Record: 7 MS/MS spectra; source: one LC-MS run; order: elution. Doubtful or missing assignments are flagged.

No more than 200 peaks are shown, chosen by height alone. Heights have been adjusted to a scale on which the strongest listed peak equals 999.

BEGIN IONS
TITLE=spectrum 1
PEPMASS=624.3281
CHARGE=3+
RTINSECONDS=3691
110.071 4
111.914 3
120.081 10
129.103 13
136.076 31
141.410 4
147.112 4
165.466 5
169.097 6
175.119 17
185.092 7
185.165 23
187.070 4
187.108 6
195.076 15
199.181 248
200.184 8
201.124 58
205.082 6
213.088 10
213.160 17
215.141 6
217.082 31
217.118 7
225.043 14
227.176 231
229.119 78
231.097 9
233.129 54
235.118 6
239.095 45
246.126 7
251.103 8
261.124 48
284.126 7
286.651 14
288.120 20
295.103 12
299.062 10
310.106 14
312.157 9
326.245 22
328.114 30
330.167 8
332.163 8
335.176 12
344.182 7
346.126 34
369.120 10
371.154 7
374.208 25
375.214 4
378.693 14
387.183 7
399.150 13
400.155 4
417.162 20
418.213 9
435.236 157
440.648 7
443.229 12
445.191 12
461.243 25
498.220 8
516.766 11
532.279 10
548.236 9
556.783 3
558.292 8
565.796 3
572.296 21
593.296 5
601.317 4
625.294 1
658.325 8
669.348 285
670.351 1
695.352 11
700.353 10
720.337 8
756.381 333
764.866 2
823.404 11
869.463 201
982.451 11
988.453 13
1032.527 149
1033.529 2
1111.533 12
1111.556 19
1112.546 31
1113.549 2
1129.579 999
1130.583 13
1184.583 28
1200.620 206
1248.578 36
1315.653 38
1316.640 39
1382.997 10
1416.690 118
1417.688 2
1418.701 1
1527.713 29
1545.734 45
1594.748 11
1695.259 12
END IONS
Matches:
  LLVETDAPYLSPHPYR (99%)
PTMs: none
Calculated monoisotopic mass: 1869.9625 Da
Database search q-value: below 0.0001
Fragment assignments:
m/z 175.12: y1+
m/z 435.24: y3+
m/z 572.30: y4+
m/z 286.65: y4++
m/z 669.35: y5+
m/z 335.18: y5++
m/z 756.38: y6+
m/z 378.69: y6++
m/z 869.46: y7+
m/z 1032.53: y8+
m/z 516.77: y8++
m/z 1129.58: y9+
m/z 1200.62: y10+
m/z 1315.65: y11+
m/z 658.33: y11++
m/z 1416.69: y12+
m/z 1545.73: y13+
m/z 227.18: b2+
m/z 326.25: b3+
m/z 418.21: y3-NH3+
m/z 1112.55: y9-NH3+
m/z 556.78: y9-NH3++
m/z 1527.71: y13-H2O+
m/z 199.18: a2+
m/z 169.10: internal-AP
m/z 185.09: internal-SP
m/z 185.17: internal-LV-CO
m/z 187.07: internal-DA
m/z 201.12: internal-LS
m/z 213.09: internal-ET-H2O
m/z 213.16: internal-LV
m/z 217.08: internal-TD
m/z 229.12: internal-VE
m/z 231.10: internal-ET
m/z 233.13: internal-PY-CO
m/z 235.12: internal-PH
m/z 261.12: internal-PY
m/z 284.13: internal-DAP
m/z 288.12: internal-TDA
m/z 312.16: internal-VET-H2O
m/z 328.11: internal-ETD-H2O
m/z 330.17: internal-VET
m/z 332.16: internal-APY
m/z 346.13: internal-ETD
m/z 374.21: internal-PYL
m/z 417.16: internal-ETDA
m/z 445.19: internal-VETD
m/z 461.24: internal-PYLS
m/z 558.29: internal-PYLSP
m/z 695.35: internal-PYLSPH
m/z 110.07: imm. H
m/z 136.08: imm. Y
m/z 200.18: a2+ isotope
m/z 375.21: internal-PYL isotope
m/z 670.35: y5+ isotope
m/z 1033.53: y8+ isotope
m/z 1113.55: y9-NH3+ isotope
m/z 1130.58: y9+ isotope
m/z 1417.69: y12+ isotope
m/z 1418.70: y12+ 2nd isotope

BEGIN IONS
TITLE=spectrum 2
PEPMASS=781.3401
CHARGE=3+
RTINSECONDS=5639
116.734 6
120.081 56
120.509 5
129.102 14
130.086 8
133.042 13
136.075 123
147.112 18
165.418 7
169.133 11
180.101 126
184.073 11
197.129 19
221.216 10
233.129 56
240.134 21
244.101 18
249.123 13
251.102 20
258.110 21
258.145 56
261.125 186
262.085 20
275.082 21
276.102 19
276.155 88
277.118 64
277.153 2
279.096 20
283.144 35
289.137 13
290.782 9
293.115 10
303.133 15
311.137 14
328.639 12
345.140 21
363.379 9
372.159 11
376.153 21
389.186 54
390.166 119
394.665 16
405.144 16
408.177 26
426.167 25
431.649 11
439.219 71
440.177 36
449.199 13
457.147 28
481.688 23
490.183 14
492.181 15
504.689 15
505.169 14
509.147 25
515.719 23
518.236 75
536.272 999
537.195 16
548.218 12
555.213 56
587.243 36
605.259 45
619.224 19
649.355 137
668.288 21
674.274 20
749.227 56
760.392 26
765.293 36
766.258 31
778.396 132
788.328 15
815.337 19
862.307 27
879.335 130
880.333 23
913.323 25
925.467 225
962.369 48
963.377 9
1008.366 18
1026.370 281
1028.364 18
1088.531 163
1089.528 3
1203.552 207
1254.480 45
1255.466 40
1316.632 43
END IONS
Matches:
  IM[+15.9949]QESC[+57.0215]NM[+15.9949]LDYFEIPYEK (99%)
PTMs: oxidation on M2, carbamidomethylation on C6 and oxidation on M8
Calculated monoisotopic mass: 2340.9953 Da
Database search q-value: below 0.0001
Fragment assignments:
m/z 147.11: y1+
m/z 276.16: y2+
m/z 439.22: y3+
m/z 536.27: y4+
m/z 649.36: y5+
m/z 778.40: y6+
m/z 925.47: y7+
m/z 1088.53: y8+
m/z 1203.55: y9+
m/z 1316.63: y10+
m/z 261.13: b2+
m/z 389.19: b3+
m/z 605.26: b5+
m/z 765.29: b6+
m/z 879.34: b7+
m/z 1026.37: b8+
m/z 1254.48: b10+
m/z 129.10: y1-H2O+
m/z 130.09: y1-NH3+
m/z 258.15: y2-H2O+
m/z 760.39: y6-H2O+
m/z 197.13: b2-CH4SO+
m/z 372.16: b3-NH3+
m/z 587.24: b5-H2O+
m/z 815.34: b7-CH4SO+
m/z 862.31: b7-NH3+
m/z 962.37: b8-CH4SO+
m/z 1008.37: b8-H2O+
m/z 233.13: a2+
m/z 249.12: internal-FE-CO
m/z 251.10: internal-DY-CO
m/z 258.11: internal-QE
m/z 262.09: internal-NM[+15.9949]
m/z 275.08: internal-C[+57.0215]N
m/z 276.10: internal-M[+15.9949]Q
m/z 277.12: internal-FE
m/z 279.10: internal-DY
m/z 283.14: internal-YF-CO
m/z 293.12: internal-YE
m/z 311.14: internal-YF
m/z 345.14: internal-QES
m/z 376.15: internal-M[+15.9949]LD
m/z 390.17: internal-PYE
m/z 405.14: internal-M[+15.9949]QE
m/z 426.17: internal-DYF
m/z 505.17: internal-QESC[+57.0215]
m/z 509.15: internal-SC[+57.0215]NM[+15.9949]
m/z 120.08: imm. F
m/z 133.04: imm. C(cam)
m/z 136.08: imm. Y
m/z 880.33: b7+ isotope
m/z 963.38: b8-CH4SO+ isotope
m/z 1089.53: y8+ isotope

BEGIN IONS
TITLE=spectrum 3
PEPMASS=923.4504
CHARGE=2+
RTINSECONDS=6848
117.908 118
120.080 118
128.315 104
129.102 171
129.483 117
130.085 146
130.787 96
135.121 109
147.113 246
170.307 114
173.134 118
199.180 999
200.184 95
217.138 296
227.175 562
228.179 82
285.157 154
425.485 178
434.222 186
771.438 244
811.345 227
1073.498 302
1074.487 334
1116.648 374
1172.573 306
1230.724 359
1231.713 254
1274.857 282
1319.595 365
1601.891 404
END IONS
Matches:
  IIGNEFVYVFDDEASK (90%)
PTMs: none
Calculated monoisotopic mass: 1844.8832 Da
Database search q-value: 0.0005
Protein: GMP synthase [glutamine-hydrolyzing] (guaA, P64296)
Residues: 301-316
Fragment assignments:
m/z 147.11: y1+
m/z 434.22: y4+
m/z 811.35: y7+
m/z 1073.50: y9+
m/z 1319.60: y11+
m/z 227.18: b2+
m/z 129.10: y1-H2O+
m/z 130.09: y1-NH3+
m/z 199.18: a2+
m/z 285.16: internal-IGN
m/z 120.08: imm. F
m/z 200.18: a2+ isotope
m/z 228.18: b2+ isotope

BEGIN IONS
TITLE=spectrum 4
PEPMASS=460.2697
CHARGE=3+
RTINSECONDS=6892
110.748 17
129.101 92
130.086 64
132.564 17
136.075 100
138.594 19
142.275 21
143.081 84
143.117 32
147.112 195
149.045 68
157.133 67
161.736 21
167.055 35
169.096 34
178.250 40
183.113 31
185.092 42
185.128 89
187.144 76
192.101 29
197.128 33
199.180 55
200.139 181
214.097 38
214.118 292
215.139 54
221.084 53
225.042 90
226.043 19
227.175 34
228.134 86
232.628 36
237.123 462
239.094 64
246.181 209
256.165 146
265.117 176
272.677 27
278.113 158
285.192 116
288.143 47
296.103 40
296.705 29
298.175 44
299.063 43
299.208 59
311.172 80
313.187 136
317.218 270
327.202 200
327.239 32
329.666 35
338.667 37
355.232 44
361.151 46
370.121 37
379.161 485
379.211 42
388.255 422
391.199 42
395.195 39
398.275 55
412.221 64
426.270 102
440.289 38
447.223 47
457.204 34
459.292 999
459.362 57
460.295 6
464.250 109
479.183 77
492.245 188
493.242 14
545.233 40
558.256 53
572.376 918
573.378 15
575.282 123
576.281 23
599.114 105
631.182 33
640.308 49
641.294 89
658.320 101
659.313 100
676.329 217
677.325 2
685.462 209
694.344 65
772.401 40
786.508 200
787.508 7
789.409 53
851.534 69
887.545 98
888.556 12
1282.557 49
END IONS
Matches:
  TYNITTLLAAAVK (99%)
PTMs: none
Calculated monoisotopic mass: 1377.7868 Da
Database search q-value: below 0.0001
Protein: Probable malate:quinone oxidoreductase 2 (mqo2, P65424)
Residues: 342-354
Fragment assignments:
m/z 147.11: y1+
m/z 246.18: y2+
m/z 317.22: y3+
m/z 388.26: y4+
m/z 572.38: y6+
m/z 685.46: y7+
m/z 786.51: y8+
m/z 265.12: b2+
m/z 379.16: b3+
m/z 492.25: b4+
m/z 694.34: b6+
m/z 129.10: y1-H2O+
m/z 130.09: y1-NH3+
m/z 299.21: y3-H2O+
m/z 361.15: b3-H2O+
m/z 575.28: b5-H2O+
m/z 676.33: b6-H2O+
m/z 789.41: b7-H2O+
m/z 237.12: a2+
m/z 464.25: a4+
m/z 143.08: internal-AA
m/z 157.13: internal-LA-CO
m/z 185.13: internal-LA
m/z 187.14: internal-IT-CO
m/z 197.13: internal-IT-H2O
m/z 199.18: internal-LL-CO
m/z 200.14: internal-NI-CO
m/z 214.12: internal-AAA
m/z 215.14: internal-IT
m/z 227.18: internal-LL
m/z 228.13: internal-NI
m/z 256.17: internal-LAA
m/z 278.11: internal-YN
m/z 313.19: internal-AAAV
m/z 327.20: internal-LAAA
m/z 391.20: internal-YNI
m/z 136.08: imm. Y
m/z 573.38: y6+ isotope
m/z 576.28: b5-H2O+ isotope
m/z 787.51: y8+ isotope

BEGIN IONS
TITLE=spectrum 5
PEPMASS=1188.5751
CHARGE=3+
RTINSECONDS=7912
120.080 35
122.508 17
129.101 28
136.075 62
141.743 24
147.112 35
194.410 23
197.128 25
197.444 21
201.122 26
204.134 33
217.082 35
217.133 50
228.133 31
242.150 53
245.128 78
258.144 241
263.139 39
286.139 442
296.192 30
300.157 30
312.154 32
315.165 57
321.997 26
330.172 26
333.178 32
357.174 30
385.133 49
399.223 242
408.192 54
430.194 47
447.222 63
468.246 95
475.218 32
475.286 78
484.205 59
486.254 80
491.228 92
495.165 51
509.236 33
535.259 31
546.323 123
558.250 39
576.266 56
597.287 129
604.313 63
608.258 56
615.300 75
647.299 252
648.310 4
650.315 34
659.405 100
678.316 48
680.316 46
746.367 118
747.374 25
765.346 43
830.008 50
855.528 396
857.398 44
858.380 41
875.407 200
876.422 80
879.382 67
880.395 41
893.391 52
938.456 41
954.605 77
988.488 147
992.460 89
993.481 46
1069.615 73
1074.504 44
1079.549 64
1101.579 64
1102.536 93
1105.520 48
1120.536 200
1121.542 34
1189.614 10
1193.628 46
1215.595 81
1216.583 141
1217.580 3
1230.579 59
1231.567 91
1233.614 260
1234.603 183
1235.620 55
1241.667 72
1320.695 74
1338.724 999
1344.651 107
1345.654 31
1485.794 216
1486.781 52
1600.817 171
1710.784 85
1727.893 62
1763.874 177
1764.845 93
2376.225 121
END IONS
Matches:
  KADDTFSNIQLPFYTLSDYNELIEVAENEGK (99%)
PTMs: none
Calculated monoisotopic mass: 3562.6991 Da
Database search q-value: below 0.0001
Protein: Orotate phosphoribosyltransferase (pyrE, P65916)
Residues: 156-186
Fragment assignments:
m/z 147.11: y1+
m/z 204.13: y2+
m/z 333.18: y3+
m/z 447.22: y4+
m/z 576.27: y5+
m/z 647.30: y6+
m/z 746.37: y7+
m/z 875.41: y8+
m/z 988.49: y9+
m/z 1101.58: y10+
m/z 1344.65: y12+
m/z 315.17: b3+
m/z 430.19: b4+
m/z 678.32: b6+
m/z 765.35: b7+
m/z 879.38: b8+
m/z 992.46: b9+
m/z 1120.54: b10+
m/z 1233.61: b11+
m/z 129.10: y1-H2O+
m/z 558.25: y5-H2O+
m/z 857.40: y8-H2O+
m/z 858.38: y8-NH3+
m/z 1102.54: b10-H2O+
m/z 1215.60: b11-H2O+
m/z 1216.58: b11-NH3+
m/z 650.32: a6+
m/z 300.16: internal-EVA
m/z 357.17: internal-NEL
m/z 408.19: internal-PFY
m/z 509.24: internal-PFYT
m/z 120.08: imm. F
m/z 136.08: imm. Y
m/z 747.37: y7+ isotope
m/z 1121.54: b10+ isotope
m/z 1217.58: b11-NH3+ isotope
m/z 1345.65: y12+ isotope

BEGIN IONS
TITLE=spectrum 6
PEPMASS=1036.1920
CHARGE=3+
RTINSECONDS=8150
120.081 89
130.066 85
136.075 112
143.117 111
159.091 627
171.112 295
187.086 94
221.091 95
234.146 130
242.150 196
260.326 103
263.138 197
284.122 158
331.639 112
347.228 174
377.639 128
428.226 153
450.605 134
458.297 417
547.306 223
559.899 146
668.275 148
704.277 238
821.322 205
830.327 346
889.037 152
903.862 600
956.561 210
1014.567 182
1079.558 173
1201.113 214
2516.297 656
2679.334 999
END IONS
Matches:
  VAAWYDNEMSYTAQLVRTLAYLAELSK (90%)
PTMs: none
Calculated monoisotopic mass: 3105.5481 Da
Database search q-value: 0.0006
Fragment assignments:
m/z 234.15: y2+
m/z 347.23: y3+
m/z 547.31: y5+
m/z 1201.11: y21++
m/z 2516.30: y22+
m/z 2679.33: y23+
m/z 171.11: b2+
m/z 242.15: b3+
m/z 428.23: b4+
m/z 143.12: a2+
m/z 136.08: imm. Y
m/z 159.09: imm. W

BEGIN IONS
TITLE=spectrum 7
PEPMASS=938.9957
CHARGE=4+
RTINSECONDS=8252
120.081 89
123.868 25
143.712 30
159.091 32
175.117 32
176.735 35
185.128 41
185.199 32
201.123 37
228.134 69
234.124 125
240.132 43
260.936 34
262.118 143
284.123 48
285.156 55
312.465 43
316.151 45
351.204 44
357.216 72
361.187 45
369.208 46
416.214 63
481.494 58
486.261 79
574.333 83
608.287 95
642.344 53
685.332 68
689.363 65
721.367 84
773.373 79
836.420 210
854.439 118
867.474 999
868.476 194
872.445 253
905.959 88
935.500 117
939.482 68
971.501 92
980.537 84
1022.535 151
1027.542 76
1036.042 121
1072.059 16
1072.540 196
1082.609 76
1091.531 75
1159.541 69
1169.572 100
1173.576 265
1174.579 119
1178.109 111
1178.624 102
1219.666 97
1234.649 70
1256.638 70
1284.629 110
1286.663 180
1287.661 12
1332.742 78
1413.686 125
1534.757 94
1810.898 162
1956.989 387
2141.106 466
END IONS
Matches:
  GAGSLATGSAVVSDLLNVALFFESDLHTLPPHFELK (30%)
  GAGSLATGSAVVSDLLNVALFFESDLHTLPPHFEIK (30%)
  other (40%)
The I/L forms fit the peaks equally well.
Fragment assignments under the best match:
m/z 867.47: y7+
m/z 1956.99: y16+
m/z 2141.11: y18+
m/z 773.37: b10+
m/z 872.45: b11+
m/z 1173.58: b14+
m/z 1286.66: b15+
m/z 854.44: b11-H2O+
m/z 185.13: internal-LA
m/z 201.12: internal-SL
m/z 228.13: internal-LN
m/z 285.16: internal-NVA
m/z 316.15: internal-SDL
m/z 357.22: internal-SAVV
m/z 608.29: internal-PPHFE
m/z 721.37: internal-PPHFEL
m/z 120.08: imm. F
m/z 868.48: y7+ isotope
m/z 1174.58: b14+ isotope
m/z 1287.66: b15+ isotope

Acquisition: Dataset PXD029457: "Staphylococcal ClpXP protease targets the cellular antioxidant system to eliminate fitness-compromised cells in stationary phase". organism=Staphylococcus aureus. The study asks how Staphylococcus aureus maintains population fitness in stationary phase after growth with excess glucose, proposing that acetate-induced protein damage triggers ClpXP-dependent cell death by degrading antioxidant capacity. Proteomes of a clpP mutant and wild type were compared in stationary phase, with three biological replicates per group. 100 µg protein reduced (DTT), alkylated (iodoacetamide), trypsin digested, C18 cleaned; 500 ng on 50 cm PepMap C18 nanoLC, 155 min gradient; Orbitrap Fusion Lumos DDA, HCD, MS1 120k, MS2 30k. Digest: trypsin. Acquisition instrument: Orbitrap Fusion Lumos.